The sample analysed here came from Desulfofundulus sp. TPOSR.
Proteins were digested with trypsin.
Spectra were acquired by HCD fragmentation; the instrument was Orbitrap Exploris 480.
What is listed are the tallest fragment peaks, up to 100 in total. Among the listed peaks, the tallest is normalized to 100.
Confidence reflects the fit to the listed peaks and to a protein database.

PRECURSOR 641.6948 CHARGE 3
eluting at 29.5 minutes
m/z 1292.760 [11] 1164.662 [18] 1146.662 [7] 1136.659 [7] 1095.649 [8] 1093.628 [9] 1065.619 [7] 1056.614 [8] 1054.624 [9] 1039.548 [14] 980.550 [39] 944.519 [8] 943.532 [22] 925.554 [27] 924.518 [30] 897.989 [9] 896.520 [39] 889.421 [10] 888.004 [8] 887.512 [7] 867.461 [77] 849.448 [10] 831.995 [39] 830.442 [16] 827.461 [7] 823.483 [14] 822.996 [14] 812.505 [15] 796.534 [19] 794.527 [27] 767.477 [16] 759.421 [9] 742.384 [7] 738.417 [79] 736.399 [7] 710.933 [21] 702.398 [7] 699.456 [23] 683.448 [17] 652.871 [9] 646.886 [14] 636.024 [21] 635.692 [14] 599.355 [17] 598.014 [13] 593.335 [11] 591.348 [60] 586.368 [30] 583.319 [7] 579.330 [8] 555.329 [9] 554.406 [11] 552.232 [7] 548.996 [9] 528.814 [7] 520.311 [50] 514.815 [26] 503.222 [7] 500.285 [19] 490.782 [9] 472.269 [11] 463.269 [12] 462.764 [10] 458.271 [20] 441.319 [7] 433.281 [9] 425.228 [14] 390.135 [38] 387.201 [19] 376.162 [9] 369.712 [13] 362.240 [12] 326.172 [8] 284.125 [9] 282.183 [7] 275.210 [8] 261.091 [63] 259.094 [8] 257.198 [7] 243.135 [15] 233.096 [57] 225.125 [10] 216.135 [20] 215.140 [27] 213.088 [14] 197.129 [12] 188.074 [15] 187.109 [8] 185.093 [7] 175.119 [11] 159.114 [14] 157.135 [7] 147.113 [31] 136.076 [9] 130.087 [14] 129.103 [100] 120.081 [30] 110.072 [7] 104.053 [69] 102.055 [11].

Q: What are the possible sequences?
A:
* MEEIKKAILEFASASKK: almost certain, 99%

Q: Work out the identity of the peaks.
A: 147.113 -> y1, 275.210 -> y2, 362.240 -> y3, 433.281 -> y4, 520.311 -> y5, 591.348 -> y6, 738.417 -> y7, 369.712 -> y7^2+, 867.461 -> y8, 980.550 -> y9, 490.782 -> y9^2+, 1093.628 -> y10, 1164.662 -> y11, 1292.760 -> y12, 646.886 -> y12^2+, 710.933 -> y13^2+, 767.477 -> y14^2+, 831.995 -> y15^2+, 896.520 -> y16^2+, 598.014 -> y16^3+, 261.091 -> b2, 390.135 -> b3, 503.222 -> b4, 759.421 -> b6, 830.442 -> b7, 943.532 -> b8, 472.269 -> b8^2+, 1056.614 -> b9, 528.814 -> b9^2+, 593.335 -> b10^2+, 129.103 -> y1-H2O, 130.087 -> y1-NH3, 257.198 -> y2-H2O, 849.448 -> y8-H2O, 425.228 -> y8-H2O^2+, 1146.662 -> y11-H2O, 822.996 -> y15-H2O^2+, 823.483 -> y15-NH3^2+, 887.512 -> y16-H2O^2+, 888.004 -> y16-NH3^2+, 742.384 -> b6-NH3, 463.269 -> b8-H2O^2+, 233.096 -> a2, 635.692 -> p-H2O^3+, 636.024 -> p-NH3^3+, 215.140 -> internal-EI-CO, 216.135 -> internal-SK, 225.125 -> internal-EI-H2O, 243.135 -> internal-EI, 259.094 -> internal-EE, 441.319 -> internal-IKKA, 102.055 -> immonium E, 104.053 -> immonium M, 120.081 -> immonium F